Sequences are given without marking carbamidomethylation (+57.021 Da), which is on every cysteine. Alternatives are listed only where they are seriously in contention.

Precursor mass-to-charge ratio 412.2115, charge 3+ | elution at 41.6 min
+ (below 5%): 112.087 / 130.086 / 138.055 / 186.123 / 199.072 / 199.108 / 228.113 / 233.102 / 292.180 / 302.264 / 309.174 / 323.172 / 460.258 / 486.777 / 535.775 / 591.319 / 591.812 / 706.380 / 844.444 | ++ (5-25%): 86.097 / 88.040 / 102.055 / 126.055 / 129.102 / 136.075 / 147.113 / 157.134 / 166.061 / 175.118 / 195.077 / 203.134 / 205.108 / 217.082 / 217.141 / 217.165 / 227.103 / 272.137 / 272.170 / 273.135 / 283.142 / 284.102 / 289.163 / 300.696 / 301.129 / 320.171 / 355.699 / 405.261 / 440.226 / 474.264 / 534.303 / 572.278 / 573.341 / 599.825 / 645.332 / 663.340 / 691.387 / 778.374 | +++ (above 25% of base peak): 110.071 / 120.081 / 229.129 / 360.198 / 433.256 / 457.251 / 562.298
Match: RYIETDPANR (confidence 99%)
Mods: none | Mass error: +2.0 ppm | Explained intensity: 58% | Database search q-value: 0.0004
Matched peaks: 175.118 (y(1)+), 289.163 (y(2)+), 360.198 (y(3)+), 457.251 (y(4)+), 229.129 (y(4)++), 572.278 (y(5)+), 320.171 (b(2)+), 433.256 (b(3)+), 562.298 (b(4)+), 663.340 (b(5)+), 778.374 (b(6)+), 272.137 (y(2)-NH3+), 440.226 (y(4)-NH3+), 645.332 (b(5)-H2O+), 323.172 (b(5)-H2O++), 292.180 (a(2)+), 405.261 (a(3)+), 534.303 (a(4)+), 199.072 (int. TD-H2O), 217.082 (int. TD), 283.142 (int. PAN), 86.097 (immonium L/I), 88.040 (immonium D), 102.055 (immonium E), 112.087 (immonium R-NH3), 136.075 (immonium Y)

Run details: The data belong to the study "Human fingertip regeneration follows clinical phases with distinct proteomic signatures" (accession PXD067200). The sample analysed here came from Homo sapiens. The sample: material: wound fluid; clinical group: fingertip amputation wound; treatment: silicone finger cap. The proteins were cleaved with trypsin. Analysis was carried out on Q Exactive HF.